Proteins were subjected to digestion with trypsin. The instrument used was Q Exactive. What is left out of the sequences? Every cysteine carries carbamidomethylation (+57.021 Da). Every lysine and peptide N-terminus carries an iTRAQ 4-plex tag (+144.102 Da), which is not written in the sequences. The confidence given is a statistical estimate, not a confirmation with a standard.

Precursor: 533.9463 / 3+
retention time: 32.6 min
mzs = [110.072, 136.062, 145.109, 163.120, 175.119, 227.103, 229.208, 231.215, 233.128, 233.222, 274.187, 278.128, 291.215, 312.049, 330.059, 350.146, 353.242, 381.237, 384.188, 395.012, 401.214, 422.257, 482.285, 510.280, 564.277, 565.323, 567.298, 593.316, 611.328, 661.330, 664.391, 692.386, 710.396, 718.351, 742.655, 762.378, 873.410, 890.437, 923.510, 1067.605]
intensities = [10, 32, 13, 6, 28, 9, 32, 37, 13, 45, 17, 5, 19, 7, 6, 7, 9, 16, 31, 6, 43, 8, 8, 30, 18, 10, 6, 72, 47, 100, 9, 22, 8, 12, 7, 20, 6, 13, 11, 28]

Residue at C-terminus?
Arginine [R].

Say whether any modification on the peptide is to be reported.
No modifications to list.

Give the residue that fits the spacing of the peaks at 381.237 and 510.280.
The residue matching the gap of 129.043 is glutamate (E), residue mass 129.043.

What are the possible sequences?
VHETVQTPYPER (confident)

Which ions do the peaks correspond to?
175.119 y1; 401.214 y3; 564.277 y4; 661.330 y5; 762.378 y6; 890.437 y7; 381.237 b2; 510.280 b3; 611.328 b4; 710.396 b5; 384.188 y3-NH3; 873.410 y7-NH3; 593.316 b4-H2O; 692.386 b5-H2O; 353.242 a2; 482.285 a3; 227.103 int(PE); 110.072 H immonium; 145.109 cleaved tag

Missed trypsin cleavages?
No missed cleavages.

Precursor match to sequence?
By calculation the m/z is 533.9464, which means an error of -0.2 ppm.

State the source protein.
Beta-1 (lgtF, A0A1D3FDJ2), residues 144 to 155.

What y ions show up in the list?
y1, y3, y4, y5, y6 and y7.